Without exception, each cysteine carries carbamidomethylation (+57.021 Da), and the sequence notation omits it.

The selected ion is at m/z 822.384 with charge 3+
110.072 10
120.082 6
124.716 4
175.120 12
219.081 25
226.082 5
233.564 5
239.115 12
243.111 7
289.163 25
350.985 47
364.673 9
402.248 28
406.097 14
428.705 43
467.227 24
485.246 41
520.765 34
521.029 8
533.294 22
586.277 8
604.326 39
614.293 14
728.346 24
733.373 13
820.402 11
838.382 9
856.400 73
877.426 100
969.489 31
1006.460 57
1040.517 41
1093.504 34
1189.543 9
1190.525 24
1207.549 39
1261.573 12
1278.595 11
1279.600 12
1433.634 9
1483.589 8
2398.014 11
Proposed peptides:
#1 HTVEFNQLAM[Oxidation]ANSEGSEAMLNR (high, 99%)
PTMs: oxidation on M10
Theoretical neutral mass: 2464.1111 Da
Share of listed intensity explained: 88%
Cleavages seen: 19 of 21
Protein match: CCR4-NOT transcription complex subunit 6 (CNOT6, Q9ULM6)
Location: 298-319
Organism: Homo sapiens
Order not fixed by the main ion series: H1-T2, V3-E4
Labelled peaks:
imm(H): 110.07
imm(F): 120.08
y1: 175.12
int(AM[Oxidation]): 219.08
b2: 239.12
int(NQ): 243.11
y2: 289.16
b6²⁺: 364.67
y3: 402.25
b7²⁺: 428.71
b4: 467.23
b8²⁺: 485.25
b9²⁺: 520.77
y4: 533.29
y5: 604.33
b5: 614.29
b6: 728.35
y6: 733.37
y7: 820.40
b7-H2O: 838.38
b7: 856.40
y8: 877.43
b8: 969.49
y9: 1006.46
b9: 1040.52
y10: 1093.50
y11-H2O: 1189.54
y11-NH3: 1190.53
y11: 1207.55
y12-NH3: 1261.57
y12: 1278.60
y12 isotope: 1279.60

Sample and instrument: Sampled organism(s): Homo sapiens. Proteolysis: trypsin. Ions fragmented via HCD.